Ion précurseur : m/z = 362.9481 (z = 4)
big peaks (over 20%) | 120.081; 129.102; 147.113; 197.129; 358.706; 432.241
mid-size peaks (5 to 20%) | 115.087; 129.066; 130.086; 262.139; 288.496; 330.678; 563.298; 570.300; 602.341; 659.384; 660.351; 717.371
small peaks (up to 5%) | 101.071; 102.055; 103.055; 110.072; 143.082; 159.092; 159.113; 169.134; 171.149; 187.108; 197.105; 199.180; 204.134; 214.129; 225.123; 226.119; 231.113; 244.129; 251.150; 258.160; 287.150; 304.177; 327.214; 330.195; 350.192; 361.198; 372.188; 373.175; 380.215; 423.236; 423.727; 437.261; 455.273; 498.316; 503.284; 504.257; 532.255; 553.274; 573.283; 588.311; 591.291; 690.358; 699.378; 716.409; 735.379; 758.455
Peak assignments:
102.055  imm(E)
120.081  imm(F)
129.102  y1-H2O
130.086  y1-NH3
147.113  y1
287.150  b2-NH3
304.177  b2
330.678  y5(2+)
380.215  y6(2+)
504.257  b4
563.298  y4
573.283  b5-H2O
591.291  b5
660.351  y5
690.358  b6
Possible identities: {"FRAESVVPERMK": "99%"}
Monoisotopic mass: 1447.7606 Da
Mass error: +1.9 ppm
Intensity explained: 36%
Cleavages seen: 7 of 11
Species: Mus musculus
Measured neutral mass: 1447.763 Da

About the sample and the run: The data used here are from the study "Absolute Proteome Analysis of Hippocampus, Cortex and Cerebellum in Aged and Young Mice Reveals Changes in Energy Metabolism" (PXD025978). Origin (species): Mus musculus. Sample conditions: strain: C57BL/10J; extract: SDS lysate, MED FASP LysC and trypsin digest. Proteolysis was carried out with trypsin. Acquired on Q Exactive HF with HCD.